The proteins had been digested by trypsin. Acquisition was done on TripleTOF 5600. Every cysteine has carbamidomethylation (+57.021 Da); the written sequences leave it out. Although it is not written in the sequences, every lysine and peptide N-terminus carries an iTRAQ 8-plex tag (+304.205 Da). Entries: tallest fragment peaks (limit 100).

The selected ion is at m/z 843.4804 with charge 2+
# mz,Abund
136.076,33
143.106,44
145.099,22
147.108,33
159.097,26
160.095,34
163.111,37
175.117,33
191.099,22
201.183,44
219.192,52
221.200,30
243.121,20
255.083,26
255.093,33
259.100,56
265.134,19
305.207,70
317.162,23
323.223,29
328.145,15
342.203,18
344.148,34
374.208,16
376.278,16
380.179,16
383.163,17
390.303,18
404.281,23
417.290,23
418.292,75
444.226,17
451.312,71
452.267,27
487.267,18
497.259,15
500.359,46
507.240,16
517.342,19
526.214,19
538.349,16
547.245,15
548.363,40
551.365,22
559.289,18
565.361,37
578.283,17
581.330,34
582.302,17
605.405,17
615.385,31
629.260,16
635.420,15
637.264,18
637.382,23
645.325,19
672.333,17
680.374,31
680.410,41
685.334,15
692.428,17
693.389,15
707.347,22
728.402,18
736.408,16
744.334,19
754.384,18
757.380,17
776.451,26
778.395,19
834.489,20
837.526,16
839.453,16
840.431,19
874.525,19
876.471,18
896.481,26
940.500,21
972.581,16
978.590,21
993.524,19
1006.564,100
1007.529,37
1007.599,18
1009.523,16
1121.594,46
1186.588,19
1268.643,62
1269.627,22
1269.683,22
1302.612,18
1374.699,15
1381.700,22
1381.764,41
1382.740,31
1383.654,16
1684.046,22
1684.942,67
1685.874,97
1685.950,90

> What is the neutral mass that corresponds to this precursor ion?
From (m/z − 1.00728) × 2 we get 1684.946 Da.

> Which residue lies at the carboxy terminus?
Arginine [R].

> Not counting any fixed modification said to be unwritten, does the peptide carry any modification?
Yes (deamidation on N3).

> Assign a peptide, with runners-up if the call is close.
IFN(+0.98)YVEDVLIR (0.90)

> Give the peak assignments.
y1 +R at 175.117 | y4 +VLI at 500.359 | y5 +D at 615.385 | y8 +YVE at 1006.564 | y9 +N(+0.98) at 1121.594 | y10 +F at 1268.643 | b1 +I at 418.292 | b2 +F at 565.361 | b7 at 1186.588 | b9-NH3 at 1381.700 | a1 at 390.303 | imm. Y at 136.076

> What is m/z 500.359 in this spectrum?
m/z 500.359 = y4; the last 4 residues (VLIR), charge 1+.

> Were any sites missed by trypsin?
None.

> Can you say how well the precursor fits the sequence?
The mass error is +7.1 ppm, as the calculated m/z is 843.4744.

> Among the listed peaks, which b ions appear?
b1, b2 and b7.